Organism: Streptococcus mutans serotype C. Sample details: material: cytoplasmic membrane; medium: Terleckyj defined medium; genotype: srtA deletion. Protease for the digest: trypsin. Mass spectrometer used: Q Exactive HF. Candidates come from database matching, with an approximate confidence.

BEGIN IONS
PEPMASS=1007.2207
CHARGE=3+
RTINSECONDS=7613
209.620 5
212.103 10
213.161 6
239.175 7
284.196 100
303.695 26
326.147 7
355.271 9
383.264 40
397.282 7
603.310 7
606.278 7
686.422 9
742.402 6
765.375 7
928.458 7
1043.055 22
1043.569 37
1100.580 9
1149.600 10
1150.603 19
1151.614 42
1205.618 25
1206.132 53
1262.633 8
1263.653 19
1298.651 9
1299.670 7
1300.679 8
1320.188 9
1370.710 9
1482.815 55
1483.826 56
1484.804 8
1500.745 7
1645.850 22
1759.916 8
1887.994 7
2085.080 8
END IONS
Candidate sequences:
* ALVVINPNNPTGALYPKDVLEDIVEVAR 90%
Molecular formula: C136H223N35O42
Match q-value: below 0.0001
Protein match: alanine transaminase (IGS65_009315, A0AAX1K5F5)
Protein positions: 171-198
Precursor neutral mass: 3018.640 Da
Identified fragments:
int NP: 212.103
int LV: 213.161
b(3): 284.196
int NPN: 326.147
a(4): 355.271
b(4): 383.264
int PTGALY: 603.310
y(6): 686.422
y(19)(2+): 1043.055
y(9): 1043.569
y(22)(2+): 1205.618
y(23)(2+): 1262.633
y(13): 1482.815
y(13) isotope: 1483.826
y(14): 1645.850